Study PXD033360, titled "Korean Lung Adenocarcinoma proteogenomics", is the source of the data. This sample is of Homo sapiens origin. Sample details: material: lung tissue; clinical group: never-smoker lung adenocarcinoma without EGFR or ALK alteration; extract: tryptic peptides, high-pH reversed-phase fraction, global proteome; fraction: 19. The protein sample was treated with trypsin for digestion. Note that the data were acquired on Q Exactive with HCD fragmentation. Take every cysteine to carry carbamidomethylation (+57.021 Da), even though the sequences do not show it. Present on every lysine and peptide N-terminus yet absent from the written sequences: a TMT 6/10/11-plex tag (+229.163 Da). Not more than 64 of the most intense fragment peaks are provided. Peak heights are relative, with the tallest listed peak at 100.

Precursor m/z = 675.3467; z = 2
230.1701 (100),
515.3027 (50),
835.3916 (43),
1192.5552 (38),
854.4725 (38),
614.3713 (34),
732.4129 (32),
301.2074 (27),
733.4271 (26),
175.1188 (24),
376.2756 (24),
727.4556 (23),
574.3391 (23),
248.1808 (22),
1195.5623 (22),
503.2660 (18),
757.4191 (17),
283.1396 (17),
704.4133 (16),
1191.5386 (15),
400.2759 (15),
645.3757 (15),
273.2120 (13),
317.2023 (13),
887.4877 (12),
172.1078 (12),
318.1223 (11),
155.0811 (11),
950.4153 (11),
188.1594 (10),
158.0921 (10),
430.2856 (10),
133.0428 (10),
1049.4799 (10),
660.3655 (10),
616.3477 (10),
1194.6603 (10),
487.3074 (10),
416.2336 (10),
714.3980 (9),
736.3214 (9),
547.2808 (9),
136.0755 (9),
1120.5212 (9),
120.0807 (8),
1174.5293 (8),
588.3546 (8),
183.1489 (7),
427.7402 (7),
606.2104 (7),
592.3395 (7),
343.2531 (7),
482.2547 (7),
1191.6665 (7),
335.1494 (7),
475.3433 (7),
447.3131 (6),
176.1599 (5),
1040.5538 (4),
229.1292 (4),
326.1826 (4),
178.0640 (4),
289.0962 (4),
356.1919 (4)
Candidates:
#1 AVDVLCQCR - 99%
Mods: only the fixed ones
Elemental formula: C52[13C]4H97N16[15N]O17S2
Calculated mass: 1348.6794 Da
Mass error: -0.4 ppm
Explained intensity: 43%
Backbone bonds with an ion: 8 of 8
Species: Homo sapiens
Precursor neutral mass: 1348.679 Da
Order taken from the database: none
Labelled peaks: Imm-C(cam) = 133.0428; y1-17 = 158.0921; y1 = 175.1188; intact tag = 230.1701; a1 = 273.2120; b1 = 301.2074; y2-17 = 318.1223; y2 = 335.1494; b2 = 400.2759; a3 = 487.3074; b3 = 515.3027; y4-17 = 606.2104; b4 = 614.3713; b5 = 727.4556; y5 = 736.3214; y6 = 835.3916; b6 = 887.4877; y7 = 950.4153; y8 = 1049.4799